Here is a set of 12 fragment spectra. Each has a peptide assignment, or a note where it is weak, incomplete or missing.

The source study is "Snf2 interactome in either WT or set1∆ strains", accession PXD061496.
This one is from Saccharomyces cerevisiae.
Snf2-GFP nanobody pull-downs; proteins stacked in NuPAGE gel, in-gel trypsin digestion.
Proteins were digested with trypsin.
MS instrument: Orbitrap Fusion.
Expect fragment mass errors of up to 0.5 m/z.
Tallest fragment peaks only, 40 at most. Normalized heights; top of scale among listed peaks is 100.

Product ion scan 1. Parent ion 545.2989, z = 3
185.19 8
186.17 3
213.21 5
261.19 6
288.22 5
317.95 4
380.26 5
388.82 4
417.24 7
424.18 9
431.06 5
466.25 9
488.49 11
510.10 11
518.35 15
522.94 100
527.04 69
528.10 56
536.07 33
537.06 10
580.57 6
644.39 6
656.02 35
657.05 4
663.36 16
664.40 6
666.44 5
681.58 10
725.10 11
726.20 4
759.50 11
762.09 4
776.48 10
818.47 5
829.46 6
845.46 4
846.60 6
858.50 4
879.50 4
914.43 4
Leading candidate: [+57.0215]-KSPIFEVLSDDAKK (0.20) / K[+57.0215]SPIFEVLSDDAKK (0.15) / anything else (0.65)
Fragment assignments for the leading candidate:
* 388.82 = y7++
* 466.25 = b4-NH3
* 663.36 = y6
* 664.40 = y6 isotope
* 681.58 = y12++
* 725.10 = y13++
* 759.50 = b6
* 776.48 = y7
* 858.50 = b7

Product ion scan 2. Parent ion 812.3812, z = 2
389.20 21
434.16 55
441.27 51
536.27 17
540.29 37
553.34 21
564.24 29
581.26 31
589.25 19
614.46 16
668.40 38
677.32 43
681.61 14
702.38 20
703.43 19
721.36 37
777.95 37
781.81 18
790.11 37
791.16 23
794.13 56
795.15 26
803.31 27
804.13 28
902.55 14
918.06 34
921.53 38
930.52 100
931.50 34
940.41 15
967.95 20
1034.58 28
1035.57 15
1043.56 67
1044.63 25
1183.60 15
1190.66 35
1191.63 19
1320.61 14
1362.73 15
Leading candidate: [+57.0215]-FGGDFLDFQVHER (0.45) / FGGD[+57.0215]FLDFQVHER (0.25) / anything else (0.30)
Fragment assignments for the leading candidate:
* 434.16 = b4
* 441.27 = y3
* 540.29 = y4
* 553.34 = a5
* 564.24 = b5-NH3
* 581.26 = b5
* 668.40 = y5
* 803.31 = p-H2O++
* 930.52 = y7
* 931.50 = y7 isotope
* 1043.56 = y8
* 1044.63 = y8 isotope
* 1183.60 = b10
* 1190.66 = y9
* 1191.63 = y9 isotope
* 1320.61 = b11
* 1362.73 = y11

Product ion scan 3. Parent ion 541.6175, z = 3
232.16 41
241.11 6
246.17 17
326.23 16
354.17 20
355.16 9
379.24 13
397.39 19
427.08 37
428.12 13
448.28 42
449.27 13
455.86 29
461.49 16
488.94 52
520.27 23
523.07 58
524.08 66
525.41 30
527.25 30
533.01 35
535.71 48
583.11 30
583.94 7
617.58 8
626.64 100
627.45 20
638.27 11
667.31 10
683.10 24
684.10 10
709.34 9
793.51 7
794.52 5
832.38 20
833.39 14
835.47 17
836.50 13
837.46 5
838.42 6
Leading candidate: EEISDQKPIE[+57.0215]HIK (0.60) / EEISDQKPIEH[+57.0215]IK (0.10) / anything else (0.30)
Fragment assignments for the leading candidate:
* 241.11 = b2-H2O
* 354.17 = b3-H2O
* 379.24 = y3-H2O
* 397.39 = y3 or y6++
* 461.49 = y7++
* 525.41 = y8++
* 535.71 = p-H2O+++
* 583.11 = y9++ or y4
* 626.64 = y10++
* 683.10 = y11++
* 793.51 = y6

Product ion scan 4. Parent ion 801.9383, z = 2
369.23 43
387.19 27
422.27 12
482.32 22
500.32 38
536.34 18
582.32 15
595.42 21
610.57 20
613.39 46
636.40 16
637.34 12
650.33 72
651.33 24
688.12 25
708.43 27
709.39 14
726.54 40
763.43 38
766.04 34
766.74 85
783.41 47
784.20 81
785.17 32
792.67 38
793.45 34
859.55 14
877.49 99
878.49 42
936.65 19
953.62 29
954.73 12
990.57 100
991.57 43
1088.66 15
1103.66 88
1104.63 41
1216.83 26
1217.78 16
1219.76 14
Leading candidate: LSE[+57.0215]IILNINNSTSK (0.55) / [+57.0215]-LSEIILNINNSTSK (0.20) / anything else (0.25)
Fragment assignments for the leading candidate:
* 369.23 = b3-H2O
* 387.19 = b3
* 422.27 = y4
* 482.32 = b4-H2O
* 500.32 = b4
* 536.34 = y5
* 595.42 = b5-H2O
* 613.39 = b5
* 650.33 = y6
* 651.33 = y6 isotope
* 708.43 = b6-H2O
* 709.39 = b6-H2O isotope
* 726.54 = b6
* 763.43 = y7
* 792.67 = p-H2O++
* 859.55 = y8-H2O
* 877.49 = y8
* 878.49 = y8 isotope
* 936.65 = b8-NH3
* 953.62 = b8
* 954.73 = b8 isotope
* 990.57 = y9
* 991.57 = y9 isotope
* 1103.66 = y10
* 1104.63 = y10 isotope
* 1216.83 = y11
* 1217.78 = y11 isotope

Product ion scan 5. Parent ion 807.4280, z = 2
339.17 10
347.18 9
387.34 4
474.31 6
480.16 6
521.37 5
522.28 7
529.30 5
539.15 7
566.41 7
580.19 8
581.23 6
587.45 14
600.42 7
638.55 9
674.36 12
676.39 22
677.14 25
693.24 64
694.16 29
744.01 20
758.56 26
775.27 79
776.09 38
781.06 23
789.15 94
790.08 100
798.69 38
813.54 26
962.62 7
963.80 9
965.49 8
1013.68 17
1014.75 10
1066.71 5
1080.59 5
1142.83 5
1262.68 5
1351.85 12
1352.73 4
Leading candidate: NM[+15.9949]PLQSIPEIGNRK selected as M+1 (0.80) / anything else (0.20)
Fragment assignments:
* 474.31 = y4
* 587.45 = y5
* 600.42 = b5
* 676.39 = y12++
* 813.54 = y7
* 1013.68 = y9
* 1014.75 = y9 isotope
* 1351.85 = y12
* 1352.73 = y12 isotope

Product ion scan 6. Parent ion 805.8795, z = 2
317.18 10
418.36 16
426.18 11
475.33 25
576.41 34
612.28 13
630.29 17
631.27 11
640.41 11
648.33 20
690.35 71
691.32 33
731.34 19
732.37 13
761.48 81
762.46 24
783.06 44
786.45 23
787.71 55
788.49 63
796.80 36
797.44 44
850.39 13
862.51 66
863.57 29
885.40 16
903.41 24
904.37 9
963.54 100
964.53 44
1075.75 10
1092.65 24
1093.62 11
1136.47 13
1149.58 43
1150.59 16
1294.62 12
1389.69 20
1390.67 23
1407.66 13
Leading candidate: SGSTEE[+57.0215]TTANTGTIGK (0.45) / SGSTE[+57.0215]ETTANTGTIGK (0.20) / anything else (0.35)
Fragment assignments for the leading candidate:
* 317.18 = y3
* 418.36 = y4
* 475.33 = y5
* 576.41 = y6
* 630.29 = b6-H2O
* 648.33 = b6
* 690.35 = y7
* 691.32 = y7 isotope
* 731.34 = b7-H2O
* 761.48 = y8
* 762.46 = y8 isotope
* 796.80 = p-H2O++
* 850.39 = b8
* 862.51 = y9
* 863.57 = y9 isotope
* 903.41 = b9-H2O
* 904.37 = b9-H2O isotope
* 963.54 = y10
* 964.53 = y10 isotope
* 1136.47 = b11
* 1149.58 = y11
* 1150.59 = y11 isotope
* 1294.62 = b13
* 1389.69 = b14-H2O
* 1390.67 = b14-NH3
* 1407.66 = b14

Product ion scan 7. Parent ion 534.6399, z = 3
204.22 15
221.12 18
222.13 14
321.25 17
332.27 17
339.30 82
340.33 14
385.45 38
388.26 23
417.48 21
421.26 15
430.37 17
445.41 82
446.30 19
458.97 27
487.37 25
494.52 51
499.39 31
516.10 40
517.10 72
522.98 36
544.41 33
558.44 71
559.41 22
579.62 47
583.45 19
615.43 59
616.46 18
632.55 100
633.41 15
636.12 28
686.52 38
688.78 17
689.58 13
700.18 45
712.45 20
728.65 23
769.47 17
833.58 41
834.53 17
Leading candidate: KPIPFE[+57.0215]FQAVIQK (0.70) / anything else (0.30)
Fragment assignments:
* 321.25 = b3-H2O
* 339.30 = b3
* 385.45 = b6++
* 388.26 = y3
* 417.48 = y7++
* 458.97 = b7++
* 487.37 = y4
* 522.98 = b8++
* 558.44 = y5
* 559.41 = y5 isotope
* 583.45 = b5
* 632.55 = y10++
* 686.52 = y6
* 728.65 = b12++ or y12-H2O++
* 769.47 = b6
* 833.58 = y7
* 834.53 = y7 isotope

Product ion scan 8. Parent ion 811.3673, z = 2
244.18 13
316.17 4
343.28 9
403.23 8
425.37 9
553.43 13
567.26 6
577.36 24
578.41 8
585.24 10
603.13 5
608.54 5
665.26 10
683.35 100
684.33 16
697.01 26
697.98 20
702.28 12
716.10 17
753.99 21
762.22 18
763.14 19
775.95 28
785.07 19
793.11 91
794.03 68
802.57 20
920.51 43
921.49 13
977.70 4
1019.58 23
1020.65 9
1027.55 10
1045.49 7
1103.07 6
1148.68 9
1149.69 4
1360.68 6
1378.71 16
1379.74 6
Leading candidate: EASE[+57.0215]EVDDLSM[+15.9949]VPK (0.25) / E[+57.0215]ASEEVDDLSM[+15.9949]VPK (0.25) / [+57.0215]-EASEEVDDLSM[+15.9949]VPK (0.15) / anything else (0.35)
Fragment assignments for the leading candidate:
* 244.18 = y2
* 343.28 = y3
* 403.23 = y7++
* 577.36 = y5
* 578.41 = y5 isotope
* 585.24 = b5-H2O
* 603.13 = b5
* 702.28 = b6
* 802.57 = p-H2O++
* 920.51 = y8
* 921.49 = y8 isotope
* 1019.58 = y9
* 1020.65 = y9 isotope
* 1027.55 = b9-H2O
* 1045.49 = b9
* 1148.68 = y10
* 1149.69 = y10 isotope
* 1360.68 = b12-H2O
* 1378.71 = b12
* 1379.74 = b12 isotope

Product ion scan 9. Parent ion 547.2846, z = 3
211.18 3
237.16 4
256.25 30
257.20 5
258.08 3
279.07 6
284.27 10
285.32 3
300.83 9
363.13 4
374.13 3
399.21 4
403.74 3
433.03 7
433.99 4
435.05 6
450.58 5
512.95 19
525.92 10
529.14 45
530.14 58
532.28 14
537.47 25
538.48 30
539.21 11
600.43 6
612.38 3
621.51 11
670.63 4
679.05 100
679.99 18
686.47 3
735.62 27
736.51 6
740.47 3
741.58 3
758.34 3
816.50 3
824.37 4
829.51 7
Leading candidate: [+57.0215]-LLDNVQANDPAREK (0.85) / anything else (0.15)
Fragment assignments:
* 256.25 = a2
* 284.27 = b2
* 300.83 = y5++
* 399.21 = b3
* 600.43 = y5
* 612.38 = b5
* 621.51 = y11++
* 679.05 = y12++
* 735.62 = y13++
* 740.47 = b6
* 829.51 = y7

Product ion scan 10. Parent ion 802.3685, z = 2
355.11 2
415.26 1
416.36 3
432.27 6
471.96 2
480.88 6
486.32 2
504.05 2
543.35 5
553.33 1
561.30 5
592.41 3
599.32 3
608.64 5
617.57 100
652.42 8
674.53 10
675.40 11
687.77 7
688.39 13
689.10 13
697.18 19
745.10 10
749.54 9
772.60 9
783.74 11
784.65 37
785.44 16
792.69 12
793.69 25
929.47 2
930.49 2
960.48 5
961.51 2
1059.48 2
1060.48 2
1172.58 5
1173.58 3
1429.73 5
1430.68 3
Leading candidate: [+27.9949]-KVDSGEERNEQER (0.65) / K[+27.9949]VDSGEERNEQER (0.25) / anything else (0.10)
Fragment assignments for the leading candidate:
* 415.26 = y3-NH3
* 416.36 = y6++
* 432.27 = y3
* 480.88 = y7++
* 543.35 = y4-H2O
* 561.30 = y4
* 617.57 = y10++
* 675.40 = y5
* 793.69 = p-H2O++
* 929.47 = b8
* 930.49 = b8 isotope
* 960.48 = y7
* 961.51 = y7 isotope
* 1172.58 = b10
* 1173.58 = b10 isotope

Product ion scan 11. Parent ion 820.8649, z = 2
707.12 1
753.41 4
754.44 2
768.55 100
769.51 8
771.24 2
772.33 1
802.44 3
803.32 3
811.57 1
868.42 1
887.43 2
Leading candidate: VLSGDEGYNED[+57.0215]MVR (0.15) / VLSGDEGYNE[+57.0215]DMVR (0.10) / anything else (0.75)
Fragment assignments for the leading candidate:
* 802.44 = y6-H2O

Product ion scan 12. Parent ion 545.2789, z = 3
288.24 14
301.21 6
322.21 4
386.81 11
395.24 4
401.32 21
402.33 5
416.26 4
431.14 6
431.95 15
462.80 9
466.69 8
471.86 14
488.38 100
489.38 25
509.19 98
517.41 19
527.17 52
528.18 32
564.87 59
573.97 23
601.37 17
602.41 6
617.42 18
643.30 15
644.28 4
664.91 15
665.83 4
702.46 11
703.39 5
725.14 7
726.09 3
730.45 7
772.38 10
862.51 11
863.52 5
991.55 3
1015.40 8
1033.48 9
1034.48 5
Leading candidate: VGSE[+57.0215]NVEC[+57.0215]TISILR (0.50) / [+57.0215]-VGSENVEC[+57.0215]TISILR (0.20) / anything else (0.30)
Fragment assignments for the leading candidate:
* 288.24 = y2
* 301.21 = y5++
* 322.21 = b6++
* 386.81 = b7++
* 401.32 = y3
* 402.33 = y3 isotope
* 431.95 = y7++
* 466.69 = b8++
* 488.38 = y4
* 489.38 = y4 isotope
* 517.41 = b9++
* 527.17 = b5-NH3
* 564.87 = b10-H2O++
* 573.97 = b10++
* 601.37 = y5
* 602.41 = y5 isotope
* 617.42 = b11++
* 643.30 = b6
* 644.28 = b6 isotope
* 664.91 = b12-H2O++
* 702.46 = y6
* 703.39 = y6 isotope
* 772.38 = b7
* 862.51 = y7
* 863.52 = y7 isotope
* 991.55 = y8
* 1015.40 = b9-H2O
* 1033.48 = b9
* 1034.48 = b9 isotope